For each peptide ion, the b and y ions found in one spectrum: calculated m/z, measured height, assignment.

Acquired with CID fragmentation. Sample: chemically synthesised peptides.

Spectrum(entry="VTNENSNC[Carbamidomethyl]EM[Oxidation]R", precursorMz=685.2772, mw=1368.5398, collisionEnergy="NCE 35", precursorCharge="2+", moz=[201.123, 322.154, 406.655, 444.209, 451.197, 528.198, 558.252, 585.219, 611.228, 635.743, 725.271, 759.327, 812.303, 919.357, 926.345, 1048.400, 1055.388, 1169.431, 1195.435, 1270.479], int=[2, 15, 6, 18, 25, 4, 24, 100, 37, 98, 48, 4, 87, 3, 77, 15, 38, 38, 7, 3], ann=["b(2)", "y(2)", "y(6) 2+", "b(4)", "y(3)", "y(8) 2+", "b(5)", "y(9) 2+", "y(4)", "y(10) 2+", "y(5)", "b(7)", "y(6)", "b(8)", "y(7)", "b(9)", "y(8)", "y(9)", "b(10)", "y(10)"])

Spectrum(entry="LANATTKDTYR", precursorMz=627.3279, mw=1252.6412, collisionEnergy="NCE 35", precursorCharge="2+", moz=[185.128, 299.171, 338.182, 370.208, 392.203, 408.217, 439.230, 442.727, 471.256, 478.246, 535.267, 554.257, 570.786, 572.304, 682.352, 700.399, 783.400, 815.426, 884.447, 916.473, 955.484, 1069.527, 1079.537, 1140.564], int=[4, 17, 4, 13, 1, 2, 81, 10, 6, 17, 100, 45, 67, 5, 33, 2, 65, 52, 94, 4, 28, 18, 8, 2], ann=["b(2)", "b(3)", "y(2)", "b(4)", "y(6) 2+", "b(8) 2+", "y(3)", "y(7) 2+", "b(5)", "y(8) 2+", "y(9) 2+", "y(4)", "y(10) 2+", "b(6)", "y(5)", "b(7)", "y(6)", "b(8)", "y(7)", "b(9)", "y(8)", "y(9)", "b(10)", "y(10)"])

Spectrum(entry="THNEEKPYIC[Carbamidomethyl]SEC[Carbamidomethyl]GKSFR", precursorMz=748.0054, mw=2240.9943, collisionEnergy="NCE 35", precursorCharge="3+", moz=[239.114, 269.161, 322.187, 353.157, 377.687, 409.219, 442.208, 482.199, 485.724, 500.230, 537.314, 556.772, 565.740, 594.336, 611.242, 622.282, 636.788, 680.304, 703.813, 739.337, 752.340, 754.366, 816.387, 824.840, 836.390, 853.351, 880.908, 883.409, 917.398, 960.914, 970.441, 999.453, 1002.451, 1034.449, 1112.537, 1130.472, 1243.556, 1272.568, 1359.600, 1406.619, 1488.642, 1503.672, 1631.767], int=[6, 1, 1, 2, 1, 5, 2, 3, 4, 1, 6, 3, 5, 8, 8, 7, 4, 7, 12, 33, 4, 5, 15, 2, 2, 1, 15, 4, 3, 1, 6, 3, 100, 3, 2, 11, 4, 1, 1, 1, 1, 6, 1], ann=["b(2)", "y(4) 2+", "y(2)", "b(3)", "y(6) 2+", "y(3)", "y(7) 2+", "b(4)", "y(8) 2+", "b(8) 2+", "y(4)", "b(9) 2+", "y(9) 2+", "y(5)", "b(5)", "y(10) 2+", "b(10) 2+", "b(11) 2+", "y(11) 2+", "b(6)", "y(12) 2+", "y(6)", "y(13) 2+", "b(13) 2+", "b(7)", "b(14) 2+", "y(14) 2+", "y(7)", "b(15) 2+", "b(16) 2+", "y(8)", "b(8)", "y(16) 2+", "b(17) 2+", "b(9)", "y(9)", "y(10)", "b(10)", "b(11)", "y(11)", "b(12)", "y(12)", "y(13)"])

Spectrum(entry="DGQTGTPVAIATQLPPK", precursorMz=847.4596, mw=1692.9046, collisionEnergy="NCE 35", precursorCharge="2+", moz=[244.166, 301.114, 341.218, 402.162, 434.269, 454.302, 459.183, 519.321, 560.231, 567.848, 582.361, 618.372, 657.284, 683.409, 697.406, 754.446, 756.352, 761.435, 789.946, 827.389, 867.530, 938.567, 940.473, 1011.511, 1037.635, 1112.558, 1134.688, 1235.736, 1240.617, 1292.757, 1353.701, 1393.805, 1450.754, 1521.864, 1547.806, 1578.885], int=[2, 3, 25, 5, 2, 5, 2, 1, 14, 1, 4, 2, 1, 9, 3, 21, 10, 3, 2, 3, 8, 23, 10, 4, 2, 1, 100, 8, 5, 11, 25, 9, 1, 1, 1, 1], ann=["y(2)", "b(3)", "y(3)", "b(4)", "y(8) 2+", "y(4)", "b(5)", "y(10) 2+", "b(6)", "y(11) 2+", "y(5)", "y(12) 2+", "b(7)", "y(6)", "y(14) 2+", "y(7)", "b(8)", "y(15) 2+", "y(16) 2+", "b(9)", "y(8)", "y(9)", "b(10)", "b(11)", "y(10)", "b(12)", "y(11)", "y(12)", "b(13)", "y(13)", "b(14)", "y(14)", "b(15)", "y(15)", "b(16)", "y(16)"])

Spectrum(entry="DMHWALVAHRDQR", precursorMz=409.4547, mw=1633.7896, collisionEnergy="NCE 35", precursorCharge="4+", moz=[175.119, 192.107, 192.570, 237.793, 247.075, 261.472, 285.610, 287.656, 294.495, 303.178, 321.129, 332.190, 356.186, 377.671, 384.134, 391.704, 417.895, 418.204, 427.205, 441.239, 444.880, 462.723, 463.581, 487.567, 497.781, 507.261, 531.253, 533.299, 570.213, 574.306, 609.303, 626.339, 641.250, 666.817, 711.365, 754.334, 760.389, 853.403, 924.440], int=[2, 1, 1, 2, 1, 8, 1, 2, 24, 34, 4, 13, 22, 10, 2, 99, 5, 5, 3, 100, 8, 1, 51, 1, 18, 5, 1, 4, 2, 1, 1, 3, 21, 1, 1, 19, 1, 2, 1], ann=["y(1)", "y(4) 3+", "b(3) 2+", "y(5) 3+", "b(2)", "y(6) 3+", "b(4) 2+", "y(4) 2+", "y(7) 3+", "y(2)", "b(5) 2+", "y(8) 3+", "y(5) 2+", "b(6) 2+", "b(3)", "y(6) 2+", "y(10) 3+", "y(3)", "b(7) 2+", "y(7) 2+", "b(11) 3+", "b(8) 2+", "y(11) 3+", "b(12) 3+", "y(8) 2+", "y(12) 3+", "b(9) 2+", "y(9) 2+", "b(4)", "y(4)", "b(10) 2+", "y(10) 2+", "b(5)", "b(11) 2+", "y(5)", "b(6)", "y(12) 2+", "b(7)", "b(8)"])

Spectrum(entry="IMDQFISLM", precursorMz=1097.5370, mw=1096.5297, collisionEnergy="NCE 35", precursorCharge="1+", moz=[350.174, 360.159, 463.258, 488.217, 610.327, 635.286, 738.385, 748.370, 835.402, 853.412, 948.486], int=[1, 3, 1, 3, 2, 16, 1, 38, 33, 1, 100], ann=["y(3)", "b(3)", "y(4)", "b(4)", "y(5)", "b(5)", "y(6)", "b(6)", "b(7)", "y(7)", "b(8)"])